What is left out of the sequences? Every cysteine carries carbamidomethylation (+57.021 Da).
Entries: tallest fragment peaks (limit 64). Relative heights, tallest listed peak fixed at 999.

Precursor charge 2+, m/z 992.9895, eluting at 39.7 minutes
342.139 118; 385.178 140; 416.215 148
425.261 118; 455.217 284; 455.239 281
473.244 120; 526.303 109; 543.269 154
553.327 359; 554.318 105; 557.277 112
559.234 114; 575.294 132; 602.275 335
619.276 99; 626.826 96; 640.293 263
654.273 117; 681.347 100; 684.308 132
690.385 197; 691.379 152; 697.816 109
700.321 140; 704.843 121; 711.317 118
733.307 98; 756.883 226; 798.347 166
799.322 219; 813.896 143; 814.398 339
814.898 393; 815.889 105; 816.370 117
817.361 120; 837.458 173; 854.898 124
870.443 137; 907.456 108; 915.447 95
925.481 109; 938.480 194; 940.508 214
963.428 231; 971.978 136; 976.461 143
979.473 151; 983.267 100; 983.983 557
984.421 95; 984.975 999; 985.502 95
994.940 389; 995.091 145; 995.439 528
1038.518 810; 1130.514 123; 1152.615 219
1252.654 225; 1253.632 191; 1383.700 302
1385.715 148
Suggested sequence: ASSINEMTLNSFHQHIR
Estimated confidence: tentative, 50%
Lower-ranked matches: ASSINEMTINSFHQHIR (tentative, 50%)
Mass alone cannot separate the I and L versions.
Precursor neutral mass: 1983.964 Da
Peak labels (first sequence):
342.139 118 unknown; 385.178 140 unknown; 416.215 148 int TLNS
425.261 118 y3; 455.217 284 b5-H2O; 455.239 281 unknown
473.244 120 b5; 526.303 109 unknown; 543.269 154 unknown
553.327 359 y4; 554.318 105 unknown; 557.277 112 unknown
559.234 114 unknown; 575.294 132 unknown; 602.275 335 b6
619.276 99 unknown; 626.826 96 y10++; 640.293 263 unknown
654.273 117 unknown; 681.347 100 unknown; 684.308 132 unknown
690.385 197 y5; 691.379 152 unknown; 697.816 109 unknown
700.321 140 unknown; 704.843 121 unknown; 711.317 118 unknown
733.307 98 b7; 756.883 226 y12++; 798.347 166 unknown
799.322 219 unknown; 813.896 143 y13++; 814.398 339 unknown
814.898 393 unknown; 815.889 105 unknown; 816.370 117 b8-H2O
817.361 120 unknown; 837.458 173 y6; 854.898 124 unknown
870.443 137 y14++; 907.456 108 y7-NH3; 915.447 95 unknown
925.481 109 unknown; 938.480 194 unknown; 940.508 214 unknown
963.428 231 unknown; 971.978 136 unknown; 976.461 143 unknown
979.473 151 unknown; 983.267 100 unknown; 983.983 557 precursor-H2O++
984.421 95 unknown; 984.975 999 unknown; 985.502 95 unknown
994.940 389 unknown; 995.091 145 unknown; 995.439 528 unknown
1038.518 810 y8; 1130.514 123 b11-H2O; 1152.615 219 unknown
1252.654 225 y10; 1253.632 191 unknown; 1383.700 302 y11
1385.715 148 unknown

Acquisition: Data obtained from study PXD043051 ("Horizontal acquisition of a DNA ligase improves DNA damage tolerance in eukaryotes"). The material is from Adineta vaga. The sample: material: whole animal soluble protein extract. Digestion of the proteins employed trypsin. The peptides were measured on timsTOF Pro.